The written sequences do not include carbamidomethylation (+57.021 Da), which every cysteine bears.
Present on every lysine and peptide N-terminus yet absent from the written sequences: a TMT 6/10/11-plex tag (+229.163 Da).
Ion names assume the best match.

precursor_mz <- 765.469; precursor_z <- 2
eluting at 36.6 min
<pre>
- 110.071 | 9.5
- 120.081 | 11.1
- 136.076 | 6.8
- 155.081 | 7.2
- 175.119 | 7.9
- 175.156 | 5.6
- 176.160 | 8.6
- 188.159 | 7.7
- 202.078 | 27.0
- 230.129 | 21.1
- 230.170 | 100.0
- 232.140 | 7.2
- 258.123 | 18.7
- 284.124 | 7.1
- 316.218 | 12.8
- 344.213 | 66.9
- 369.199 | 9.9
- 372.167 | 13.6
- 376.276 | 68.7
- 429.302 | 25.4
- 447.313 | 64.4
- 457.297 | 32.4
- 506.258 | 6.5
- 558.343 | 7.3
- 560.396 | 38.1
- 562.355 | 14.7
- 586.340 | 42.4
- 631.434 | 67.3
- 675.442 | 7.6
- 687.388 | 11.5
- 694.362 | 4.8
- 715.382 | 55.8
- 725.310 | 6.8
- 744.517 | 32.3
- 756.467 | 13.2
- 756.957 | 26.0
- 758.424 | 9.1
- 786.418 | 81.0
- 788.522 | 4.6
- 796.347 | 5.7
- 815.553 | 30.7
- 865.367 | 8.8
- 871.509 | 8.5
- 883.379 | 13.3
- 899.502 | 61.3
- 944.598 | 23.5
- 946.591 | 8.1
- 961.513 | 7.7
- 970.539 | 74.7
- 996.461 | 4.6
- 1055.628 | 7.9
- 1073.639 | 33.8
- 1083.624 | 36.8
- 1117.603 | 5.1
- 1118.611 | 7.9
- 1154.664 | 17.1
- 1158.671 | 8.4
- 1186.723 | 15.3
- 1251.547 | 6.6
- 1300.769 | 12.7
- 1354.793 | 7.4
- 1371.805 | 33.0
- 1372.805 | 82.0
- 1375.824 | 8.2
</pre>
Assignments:
m/z 376.276: y1
m/z 447.313: y2
m/z 560.396: y3
m/z 631.434: y4
m/z 744.517: y5
m/z 815.553: y6
m/z 944.598: y7
m/z 1073.639: y8
m/z 1186.723: y9
m/z 344.213: b1
m/z 457.297: b2
m/z 586.340: b3
m/z 715.382: b4
m/z 786.418: b5
m/z 899.502: b6
m/z 970.539: b7
m/z 1083.624: b8
m/z 1154.664: b9
m/z 1055.628: y8-18
m/z 316.218: a1
m/z 429.302: a2
m/z 558.343: a3
m/z 687.388: a4
m/z 758.424: a5
m/z 871.509: a6
m/z 756.467: p-18^2
m/z 756.957: p-17^2
m/z 230.170: tag ion
Likeliest peptide: NIEEAIAIAK
Conf.: 0.99
Molecular formula: C63[13C]8H122N14[15N]2O20 | Matched intensity: 71% | Backbone bonds with an ion: 9 of 9 | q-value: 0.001 | Observed mass: 1528.923 Da

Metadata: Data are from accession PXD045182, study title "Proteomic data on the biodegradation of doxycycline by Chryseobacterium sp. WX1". The sample under study is from Chryseobacterium sp. P567. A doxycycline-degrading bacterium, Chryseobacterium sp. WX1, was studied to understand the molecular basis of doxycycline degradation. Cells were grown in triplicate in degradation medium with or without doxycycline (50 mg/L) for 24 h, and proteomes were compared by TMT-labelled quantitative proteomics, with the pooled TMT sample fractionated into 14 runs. Peptides were generated by digestion with trypsin. Note that the data were acquired on Orbitrap Exploris 480 with HCD fragmentation.